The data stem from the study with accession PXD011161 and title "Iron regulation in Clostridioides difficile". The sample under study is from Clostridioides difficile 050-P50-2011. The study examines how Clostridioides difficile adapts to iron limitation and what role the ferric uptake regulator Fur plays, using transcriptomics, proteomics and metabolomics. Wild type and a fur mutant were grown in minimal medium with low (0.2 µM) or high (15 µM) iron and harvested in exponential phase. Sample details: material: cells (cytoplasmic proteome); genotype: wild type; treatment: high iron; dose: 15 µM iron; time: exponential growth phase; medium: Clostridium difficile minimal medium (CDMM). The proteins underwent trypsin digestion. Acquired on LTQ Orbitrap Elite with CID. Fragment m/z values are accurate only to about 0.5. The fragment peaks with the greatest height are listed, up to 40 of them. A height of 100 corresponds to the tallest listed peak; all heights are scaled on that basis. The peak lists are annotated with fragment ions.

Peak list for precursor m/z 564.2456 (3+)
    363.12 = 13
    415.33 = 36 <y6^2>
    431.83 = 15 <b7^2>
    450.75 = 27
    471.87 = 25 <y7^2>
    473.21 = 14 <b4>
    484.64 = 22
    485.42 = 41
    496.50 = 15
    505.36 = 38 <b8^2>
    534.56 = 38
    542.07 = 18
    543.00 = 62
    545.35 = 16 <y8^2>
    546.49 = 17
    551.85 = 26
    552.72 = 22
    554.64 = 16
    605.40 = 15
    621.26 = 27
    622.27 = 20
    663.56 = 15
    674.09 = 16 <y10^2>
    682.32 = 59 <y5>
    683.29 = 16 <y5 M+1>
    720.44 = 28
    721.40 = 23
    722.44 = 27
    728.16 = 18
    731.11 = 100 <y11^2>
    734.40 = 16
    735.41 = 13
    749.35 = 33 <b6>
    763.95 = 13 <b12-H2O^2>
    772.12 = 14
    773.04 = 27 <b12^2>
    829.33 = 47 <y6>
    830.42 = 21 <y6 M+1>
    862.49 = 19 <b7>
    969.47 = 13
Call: DDNKEFLM[+15.9949]DEYQK
Conf.: 0.99
Chemical formula: C72H107N17O28S | Calculated mass: 1689.7192 Da | Error: -2.5 ppm | Intensity explained: 48% | Backbone bonds with an ion: 8 of 12